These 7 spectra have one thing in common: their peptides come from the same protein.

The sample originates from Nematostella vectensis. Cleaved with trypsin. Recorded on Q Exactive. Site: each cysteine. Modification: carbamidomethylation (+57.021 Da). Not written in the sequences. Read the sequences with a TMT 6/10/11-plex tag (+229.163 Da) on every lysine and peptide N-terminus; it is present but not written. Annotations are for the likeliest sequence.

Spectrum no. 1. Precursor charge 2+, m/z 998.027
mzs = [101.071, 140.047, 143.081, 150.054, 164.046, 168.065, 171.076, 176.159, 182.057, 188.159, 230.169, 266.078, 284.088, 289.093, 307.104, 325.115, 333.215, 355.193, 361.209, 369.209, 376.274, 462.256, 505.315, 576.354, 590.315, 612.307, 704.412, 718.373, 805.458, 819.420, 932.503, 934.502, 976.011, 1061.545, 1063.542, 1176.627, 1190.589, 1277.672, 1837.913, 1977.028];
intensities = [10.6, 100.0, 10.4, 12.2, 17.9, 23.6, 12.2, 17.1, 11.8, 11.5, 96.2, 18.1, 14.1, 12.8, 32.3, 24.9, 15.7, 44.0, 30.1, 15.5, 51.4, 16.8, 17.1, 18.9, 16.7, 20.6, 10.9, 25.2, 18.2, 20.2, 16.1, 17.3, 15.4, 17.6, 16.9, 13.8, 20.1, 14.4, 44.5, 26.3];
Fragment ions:
imm Q 101.071
whole tag 230.169
a1+ 333.215
b1+ 361.209
y1+ 376.274
b2+ 462.256
y2+ 505.315
y3+ 576.354
b3+ 590.315
y4+ 704.412
b4+ 718.373
y5+ 805.458
b5+ 819.420
b6+ 932.503
y6+ 934.502
b7+ 1061.545
y7+ 1063.542
y8+ 1176.627
b8+ 1190.589
y9+ 1277.672
Shortlist:
  MTQQTLEETQAEK 99%

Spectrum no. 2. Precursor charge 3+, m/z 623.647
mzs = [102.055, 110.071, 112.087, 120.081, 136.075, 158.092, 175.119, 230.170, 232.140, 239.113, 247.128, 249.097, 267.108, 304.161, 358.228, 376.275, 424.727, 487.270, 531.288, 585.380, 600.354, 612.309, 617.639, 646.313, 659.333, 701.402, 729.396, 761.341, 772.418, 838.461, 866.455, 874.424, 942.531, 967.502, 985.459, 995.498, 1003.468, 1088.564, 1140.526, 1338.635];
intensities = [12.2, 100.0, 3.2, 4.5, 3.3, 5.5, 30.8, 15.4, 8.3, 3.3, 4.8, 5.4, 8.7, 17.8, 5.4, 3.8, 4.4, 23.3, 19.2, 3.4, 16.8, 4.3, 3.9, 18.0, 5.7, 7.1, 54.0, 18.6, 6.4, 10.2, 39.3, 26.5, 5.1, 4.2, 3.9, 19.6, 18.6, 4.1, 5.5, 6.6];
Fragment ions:
imm E 102.055
imm H 110.071
imm R-NH3 112.087
y1-NH3+ 158.092
y1+ 175.119
whole tag 230.170
int(EH-CO) 239.113
int(EH-H2O) 249.097
int(EH) 267.108
y2+ 304.161
b1+ 358.228
b5-H2O++ 424.727
b2+ 487.270
y4+ 531.288
b3+ 600.354
b8++ 612.309
p-H2O+++ 617.639
y5+ 646.313
a4+ 701.402
b4+ 729.396
y6+ 761.341
a5+ 838.461
b5+ 866.455
y7+ 874.424
a6+ 967.502
y8-H2O+ 985.459
b6+ 995.498
y8+ 1003.468
y9+ 1140.526
b9+ 1338.635
Shortlist:
  QELEHELDDLNER 99%

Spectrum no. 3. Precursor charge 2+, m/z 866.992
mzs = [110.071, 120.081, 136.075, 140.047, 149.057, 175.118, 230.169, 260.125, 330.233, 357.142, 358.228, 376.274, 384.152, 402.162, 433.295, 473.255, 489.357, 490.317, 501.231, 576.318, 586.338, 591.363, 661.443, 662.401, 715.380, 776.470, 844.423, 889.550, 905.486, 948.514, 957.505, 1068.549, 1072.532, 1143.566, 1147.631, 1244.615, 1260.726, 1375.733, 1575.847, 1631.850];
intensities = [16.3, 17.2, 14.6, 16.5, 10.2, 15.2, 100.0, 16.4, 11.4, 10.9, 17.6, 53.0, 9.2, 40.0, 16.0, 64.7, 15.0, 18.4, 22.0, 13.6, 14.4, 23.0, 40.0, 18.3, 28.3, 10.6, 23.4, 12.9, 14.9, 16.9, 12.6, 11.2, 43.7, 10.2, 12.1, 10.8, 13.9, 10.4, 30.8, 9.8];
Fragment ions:
whole tag 230.169
a1+ 330.233
b1+ 358.228
y1+ 376.274
b2+ 473.255
y2+ 489.357
b3+ 586.338
y4+ 661.443
b4+ 715.380
y5+ 776.470
b5+ 844.423
y6+ 889.550
b6+ 957.505
b7+ 1072.532
b8+ 1143.566
y8+ 1147.631
b9+ 1244.615
y9+ 1260.726
Shortlist:
  QDIEELDATLK 99%

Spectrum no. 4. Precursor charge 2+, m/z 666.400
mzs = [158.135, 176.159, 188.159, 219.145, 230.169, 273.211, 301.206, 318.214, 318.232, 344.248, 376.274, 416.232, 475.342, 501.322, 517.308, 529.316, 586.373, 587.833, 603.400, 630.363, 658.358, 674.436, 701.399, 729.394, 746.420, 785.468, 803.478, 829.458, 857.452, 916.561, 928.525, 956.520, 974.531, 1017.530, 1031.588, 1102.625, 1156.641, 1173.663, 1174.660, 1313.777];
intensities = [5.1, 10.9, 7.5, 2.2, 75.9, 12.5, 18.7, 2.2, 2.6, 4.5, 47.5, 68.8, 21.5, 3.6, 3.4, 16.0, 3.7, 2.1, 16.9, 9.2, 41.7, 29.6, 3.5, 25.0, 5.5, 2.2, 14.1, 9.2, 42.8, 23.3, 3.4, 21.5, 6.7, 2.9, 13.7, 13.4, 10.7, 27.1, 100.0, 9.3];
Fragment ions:
whole tag 230.169
a1+ 273.211
b1+ 301.206
y1+ 376.274
b2+ 416.232
y2+ 475.342
a3+ 501.322
b3+ 529.316
y3-NH3+ 586.373
y3+ 603.400
a4+ 630.363
b4+ 658.358
y4+ 674.436
a5+ 701.399
b5+ 729.394
y5-H2O+ 785.468
y5+ 803.478
a6+ 829.458
b6+ 857.452
y6+ 916.561
a7+ 928.525
b7+ 956.520
y7+ 1031.588
Shortlist:
  ADLEAQVK 99%

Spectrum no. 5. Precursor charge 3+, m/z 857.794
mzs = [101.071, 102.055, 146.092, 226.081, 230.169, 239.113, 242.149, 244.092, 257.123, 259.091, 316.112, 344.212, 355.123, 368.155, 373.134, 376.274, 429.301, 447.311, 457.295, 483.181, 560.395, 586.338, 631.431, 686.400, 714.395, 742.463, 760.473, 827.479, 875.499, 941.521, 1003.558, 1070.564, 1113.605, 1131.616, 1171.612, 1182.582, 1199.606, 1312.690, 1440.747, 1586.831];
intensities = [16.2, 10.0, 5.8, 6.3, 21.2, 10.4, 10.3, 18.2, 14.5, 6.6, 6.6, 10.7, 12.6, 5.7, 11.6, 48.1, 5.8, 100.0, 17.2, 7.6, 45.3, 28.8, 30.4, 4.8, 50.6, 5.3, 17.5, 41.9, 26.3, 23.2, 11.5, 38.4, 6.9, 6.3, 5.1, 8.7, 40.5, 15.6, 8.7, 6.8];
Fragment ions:
imm Q 101.071
imm E 102.055
int(NE-H2O) 226.081
whole tag 230.169
int(QL) 242.149
int(NE) 244.092
int(QQ) 257.123
int(EE) 259.091
int(DEA) 316.112
b1+ 344.212
int(NEE-H2O) 355.123
int(NEE) 373.134
y1+ 376.274
a2+ 429.301
y2+ 447.311
b2+ 457.295
y3+ 560.395
b3+ 586.338
y4+ 631.431
a4+ 686.400
b4+ 714.395
y5-H2O+ 742.463
y5+ 760.473
b5+ 827.479
y6+ 875.499
b6+ 941.521
y7+ 1003.558
b7+ 1070.564
y8-H2O+ 1113.605
y8+ 1131.616
a8+ 1171.612
b8-NH3+ 1182.582
b8+ 1199.606
b9+ 1312.690
b10+ 1440.747
Shortlist:
  NIEQLNEELQQQDEAIAK 99%

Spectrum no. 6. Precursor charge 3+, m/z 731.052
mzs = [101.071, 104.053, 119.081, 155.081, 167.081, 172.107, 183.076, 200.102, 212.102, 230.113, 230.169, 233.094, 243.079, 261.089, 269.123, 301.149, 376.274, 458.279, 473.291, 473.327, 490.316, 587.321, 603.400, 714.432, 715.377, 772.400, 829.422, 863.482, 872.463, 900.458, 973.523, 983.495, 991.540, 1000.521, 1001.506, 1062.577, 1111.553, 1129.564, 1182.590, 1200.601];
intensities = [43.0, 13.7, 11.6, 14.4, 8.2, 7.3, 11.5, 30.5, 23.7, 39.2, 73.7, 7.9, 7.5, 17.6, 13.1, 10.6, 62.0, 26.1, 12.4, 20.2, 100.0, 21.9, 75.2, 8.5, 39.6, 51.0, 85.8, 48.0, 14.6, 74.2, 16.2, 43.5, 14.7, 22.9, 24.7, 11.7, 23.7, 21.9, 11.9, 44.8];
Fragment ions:
imm Q 101.071
imm M 104.053
int(QA-CO) 172.107
int(QA) 200.102
int(TQ-H2O) 212.102
int(TQ) 230.113
whole tag 230.169
int(ME-CO) 233.094
int(ME-H2O) 243.079
int(ME) 261.089
int(ATQ) 301.149
y1+ 376.274
b2+ 458.279
y2-NH3+ 473.291
y2+ 490.316
b3+ 587.321
y3+ 603.400
y4-H2O+ 714.432
b4+ 715.377
b5+ 772.400
b6+ 829.422
y5+ 863.482
a7+ 872.463
b7+ 900.458
y6-H2O+ 973.523
b8-H2O+ 983.495
y6+ 991.540
b8+ 1001.506
y7+ 1062.577
b9-H2O+ 1111.553
b9+ 1129.564
b10-H2O+ 1182.590
b10+ 1200.601
Shortlist:
  LDEQGGATQAQMELNK 99%

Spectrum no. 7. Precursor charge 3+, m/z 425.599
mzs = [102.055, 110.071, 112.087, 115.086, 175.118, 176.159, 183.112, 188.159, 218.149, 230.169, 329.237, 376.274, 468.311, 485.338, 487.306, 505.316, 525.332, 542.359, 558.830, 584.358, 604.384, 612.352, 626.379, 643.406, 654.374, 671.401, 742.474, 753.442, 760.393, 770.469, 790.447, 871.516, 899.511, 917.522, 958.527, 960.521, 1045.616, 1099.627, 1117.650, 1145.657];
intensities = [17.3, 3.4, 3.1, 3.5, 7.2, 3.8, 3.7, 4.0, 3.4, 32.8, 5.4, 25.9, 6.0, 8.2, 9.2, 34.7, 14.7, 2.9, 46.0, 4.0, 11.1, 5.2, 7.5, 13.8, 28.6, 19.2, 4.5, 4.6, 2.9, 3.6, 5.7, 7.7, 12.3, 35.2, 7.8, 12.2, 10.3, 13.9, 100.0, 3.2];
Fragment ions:
imm E 102.055
imm R-NH3 112.087
whole tag 230.169
b1+ 329.237
y1+ 376.274
b2-NH3+ 468.311
b2+ 485.338
y2-H2O+ 487.306
y2+ 505.316
b3-NH3+ 525.332
b3+ 542.359
y3+ 604.384
a4+ 643.406
b4-NH3+ 654.374
b4+ 671.401
a5+ 742.474
b5-NH3+ 753.442
b5+ 770.469
y5+ 790.447
a6+ 871.516
b6+ 899.511
Shortlist:
  VRGEVEK 99%

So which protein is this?
Myosin motor domain-containing protein (NEMVEDRAFT_v1g60683, A7RUF8).

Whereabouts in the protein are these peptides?
ADLEAQVK (195-202), QDIEELDATLK (234-244), NIEQLNEELQQQDEAIAK (256-273), VRGEVEK (326-332), MTQQTLEETQAEK (343-355), QELEHELDDLNER (419-431), LDEQGGATQAQMELNK (432-447).

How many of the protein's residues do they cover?
17% of the protein: 86 of 513 residues.